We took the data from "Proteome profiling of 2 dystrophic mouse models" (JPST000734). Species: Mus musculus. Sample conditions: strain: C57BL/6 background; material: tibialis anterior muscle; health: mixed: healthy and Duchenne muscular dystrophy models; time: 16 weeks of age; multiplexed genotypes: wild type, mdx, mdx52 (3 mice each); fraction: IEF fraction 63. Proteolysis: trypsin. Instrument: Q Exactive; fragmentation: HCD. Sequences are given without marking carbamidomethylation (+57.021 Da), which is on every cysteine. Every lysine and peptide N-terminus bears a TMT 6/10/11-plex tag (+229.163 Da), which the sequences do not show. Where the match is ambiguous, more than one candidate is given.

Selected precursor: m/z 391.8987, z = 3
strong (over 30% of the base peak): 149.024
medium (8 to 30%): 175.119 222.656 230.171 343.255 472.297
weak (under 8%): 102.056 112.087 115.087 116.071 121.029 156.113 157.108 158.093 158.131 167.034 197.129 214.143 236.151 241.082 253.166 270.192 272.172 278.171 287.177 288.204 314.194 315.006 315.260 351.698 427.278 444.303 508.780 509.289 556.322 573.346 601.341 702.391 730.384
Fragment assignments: 175.12 y1, 288.20 y2, 444.30 y3, 222.66 y3++, 573.35 y4, 287.18 y4++, 702.39 y5, 351.70 y5++, 343.26 b1, 472.30 b2, 601.34 b3, 730.38 b4, 157.11 y1-H2O, 158.09 y1-NH3, 270.19 y2-H2O, 427.28 y3-NH3, 214.14 y3-NH3++, 556.32 y4-NH3, 278.17 y4-H2O++, 315.26 a1, 102.06 imm(E), 112.09 imm(R-NH3), 230.17 cleaved tag
Peptide call: IEEERLR
How sure: likely, 75%
Other contenders: LEEERIR [unlikely, 10%]; LEEERLR [unlikely, 10%]